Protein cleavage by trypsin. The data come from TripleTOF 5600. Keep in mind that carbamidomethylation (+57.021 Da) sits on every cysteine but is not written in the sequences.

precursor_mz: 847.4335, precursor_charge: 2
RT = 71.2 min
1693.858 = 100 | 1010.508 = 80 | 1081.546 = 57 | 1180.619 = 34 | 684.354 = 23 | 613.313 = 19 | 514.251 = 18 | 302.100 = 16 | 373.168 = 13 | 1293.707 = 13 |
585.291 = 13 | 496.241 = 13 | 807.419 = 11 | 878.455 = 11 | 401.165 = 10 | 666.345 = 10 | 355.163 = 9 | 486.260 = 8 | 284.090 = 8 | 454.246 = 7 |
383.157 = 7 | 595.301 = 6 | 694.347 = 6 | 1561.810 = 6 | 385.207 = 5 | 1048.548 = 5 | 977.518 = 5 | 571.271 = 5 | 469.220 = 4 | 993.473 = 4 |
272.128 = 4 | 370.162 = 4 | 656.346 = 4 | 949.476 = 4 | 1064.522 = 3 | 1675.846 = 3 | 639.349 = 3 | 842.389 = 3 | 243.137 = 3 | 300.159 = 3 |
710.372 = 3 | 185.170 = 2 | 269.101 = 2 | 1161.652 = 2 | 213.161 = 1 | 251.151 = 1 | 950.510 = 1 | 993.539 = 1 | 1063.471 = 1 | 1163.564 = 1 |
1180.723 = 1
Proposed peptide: EGDVIVAPAGSIMHLAN (confident, 99%)
Theoretical neutral mass: 1692.8505 Da | Backbone bonds with an ion: 8 of 16 | Specificity: one end was not made by the enzyme
Ion assignments: 213.161 internal VI, 251.151 internal HL, 284.090 b3-H2O+, 300.159 y3-NH3+, 302.100 b3+, 383.157 b4-H2O+, 385.207 internal GDVI, 401.165 b4+, 454.246 y4+, 469.220 internal SIMH, 486.260 a5+, 496.241 b5-H2O+, 514.251 b5+, 585.291 y5+, 595.301 b6-H2O+, 613.313 b6+, 666.345 b7-H2O+, 684.354 b7+, 993.473 y10-NH3+, 1010.508 y10+, 1064.522 y11-NH3+, 1081.546 y11+, 1180.619 y12+, 1293.707 y13+, 1561.810 b16+, 1693.858 precursor+